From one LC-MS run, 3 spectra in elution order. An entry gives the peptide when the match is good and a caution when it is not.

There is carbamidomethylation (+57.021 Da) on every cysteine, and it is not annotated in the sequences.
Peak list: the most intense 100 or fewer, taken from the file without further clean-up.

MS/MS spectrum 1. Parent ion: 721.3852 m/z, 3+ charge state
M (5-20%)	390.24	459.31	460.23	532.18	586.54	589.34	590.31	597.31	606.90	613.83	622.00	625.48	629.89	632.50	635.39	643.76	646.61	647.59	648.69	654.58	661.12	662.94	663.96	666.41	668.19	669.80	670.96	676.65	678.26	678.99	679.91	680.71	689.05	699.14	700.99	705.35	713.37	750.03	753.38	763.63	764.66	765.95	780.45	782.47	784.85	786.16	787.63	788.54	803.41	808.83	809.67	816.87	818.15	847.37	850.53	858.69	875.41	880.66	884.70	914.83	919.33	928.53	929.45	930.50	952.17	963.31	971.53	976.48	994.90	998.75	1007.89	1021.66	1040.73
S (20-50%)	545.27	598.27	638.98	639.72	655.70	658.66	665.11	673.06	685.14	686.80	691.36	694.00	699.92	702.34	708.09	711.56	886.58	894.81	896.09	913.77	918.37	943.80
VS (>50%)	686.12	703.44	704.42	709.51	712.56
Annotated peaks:
ion	m/z
y5	545.27
y8 +GCI	875.41
y9 +T	976.48
y14^2	782.47
b6	598.27
b9 +PYL	971.53
Suggested sequence: DGLAQLPYLTLTGCIPGMLK isolated at M+1, 0.75 / another sequence or form, 0.25

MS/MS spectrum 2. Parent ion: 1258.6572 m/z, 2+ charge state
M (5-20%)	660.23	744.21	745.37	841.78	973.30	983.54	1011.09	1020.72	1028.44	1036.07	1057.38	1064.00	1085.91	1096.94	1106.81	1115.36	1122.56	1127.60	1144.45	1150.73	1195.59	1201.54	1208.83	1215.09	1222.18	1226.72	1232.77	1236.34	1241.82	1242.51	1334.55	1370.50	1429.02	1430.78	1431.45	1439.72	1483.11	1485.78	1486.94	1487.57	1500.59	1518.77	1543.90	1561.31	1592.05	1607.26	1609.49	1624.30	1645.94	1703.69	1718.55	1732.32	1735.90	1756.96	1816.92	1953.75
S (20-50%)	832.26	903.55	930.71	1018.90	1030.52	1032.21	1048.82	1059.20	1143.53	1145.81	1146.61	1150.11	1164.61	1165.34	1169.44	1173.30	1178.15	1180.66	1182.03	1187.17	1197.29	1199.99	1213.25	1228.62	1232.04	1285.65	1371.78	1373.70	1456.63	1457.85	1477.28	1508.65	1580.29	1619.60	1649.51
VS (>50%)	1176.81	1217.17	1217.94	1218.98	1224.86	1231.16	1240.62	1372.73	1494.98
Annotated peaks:
ion	m/z
y7	745.37
y8 +S	832.26
y9 +A	903.55
y13	1372.73
y14 +L	1485.78
y22^2	1165.34
y23^2 +S	1208.83
b10	1030.52
b11 +L	1143.53
b13 +NL	1370.50
b9 or y18^2	973.30
y11-18 or y21-18^2	1127.60
b11 M+1	1144.45
y13 M+1	1373.70
y14 M+1	1486.94
Suggested sequence: VSGLVDEICGLNLIEASSLADALR isolated at M+1, 0.70 / VSGLVDEICGLN(deam)LIEASSLADALR, 0.10 / another sequence or form, 0.20
Deamidation and a 13C precursor both add about 1 Da.

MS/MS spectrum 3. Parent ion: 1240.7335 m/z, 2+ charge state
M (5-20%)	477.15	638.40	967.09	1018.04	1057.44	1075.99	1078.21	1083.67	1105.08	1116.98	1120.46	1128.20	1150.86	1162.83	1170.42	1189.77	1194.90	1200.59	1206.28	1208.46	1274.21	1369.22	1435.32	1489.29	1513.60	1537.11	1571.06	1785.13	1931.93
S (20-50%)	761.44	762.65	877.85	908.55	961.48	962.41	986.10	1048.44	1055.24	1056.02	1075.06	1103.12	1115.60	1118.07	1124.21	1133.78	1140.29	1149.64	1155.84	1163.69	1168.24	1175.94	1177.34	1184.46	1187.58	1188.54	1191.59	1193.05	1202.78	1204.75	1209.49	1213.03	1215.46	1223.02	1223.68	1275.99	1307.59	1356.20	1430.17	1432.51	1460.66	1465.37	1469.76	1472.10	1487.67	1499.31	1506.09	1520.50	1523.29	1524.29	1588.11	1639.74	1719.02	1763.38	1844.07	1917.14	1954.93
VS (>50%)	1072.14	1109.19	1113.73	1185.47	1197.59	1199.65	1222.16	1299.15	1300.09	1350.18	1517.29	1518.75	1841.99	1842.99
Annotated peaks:
ion	m/z
y7	761.44
y8 +F	908.55
y14	1518.75
y17 +PLL	1841.99
y18 +L	1954.93
b6	638.40
b9 +PLL	961.48
b16	1719.02
b9 M+1	962.41
y17 M+1	1842.99
Suggested sequence: LGIQLLPLLPISEALFPDVGFVK isolated at M+1, 0.25 / another sequence or form, 0.75

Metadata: Peptides were produced with trypsin as the protease. Fragmentation was carried out by CID. Expect fragment mass errors of up to 0.5 m/z.